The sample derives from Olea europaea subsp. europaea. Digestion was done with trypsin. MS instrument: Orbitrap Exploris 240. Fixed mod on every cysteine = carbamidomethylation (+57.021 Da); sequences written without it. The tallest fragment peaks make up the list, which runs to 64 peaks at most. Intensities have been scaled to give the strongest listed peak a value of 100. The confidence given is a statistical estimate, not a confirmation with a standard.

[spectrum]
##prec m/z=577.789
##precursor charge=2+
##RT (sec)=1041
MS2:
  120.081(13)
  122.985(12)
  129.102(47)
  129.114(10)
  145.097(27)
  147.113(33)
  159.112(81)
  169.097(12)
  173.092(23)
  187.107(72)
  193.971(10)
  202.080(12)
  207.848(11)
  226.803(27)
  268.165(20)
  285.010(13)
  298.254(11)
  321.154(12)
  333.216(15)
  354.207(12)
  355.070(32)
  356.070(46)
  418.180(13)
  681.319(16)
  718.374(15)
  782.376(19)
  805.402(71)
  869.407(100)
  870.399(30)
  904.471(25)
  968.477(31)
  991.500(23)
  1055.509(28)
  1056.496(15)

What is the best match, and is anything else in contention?
VSVSTM[+15.9949]NSSVK [0.99]

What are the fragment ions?
129.102 y1-H2O, 147.113 y1, 159.112 a2, 169.097 b2-H2O, 187.107 b2, 268.165 b3-H2O, 333.216 y3, 681.319 y6, 718.374 y7-CH4SO, 782.376 y7, 869.407 y8, 904.471 y9-CH4SO, 968.477 y9, 1055.509 y10

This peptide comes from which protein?
Subtilisin-like protease (OLEA9_A038678, A0A8S0Q1I6), residues 702 to 712.

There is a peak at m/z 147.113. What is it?
m/z: 147.113 | Ion: y1 | Description: the last residue (K), charge 1+

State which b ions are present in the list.
b2.

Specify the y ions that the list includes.
y1, y3, y6, y7, y8, y9 and y10.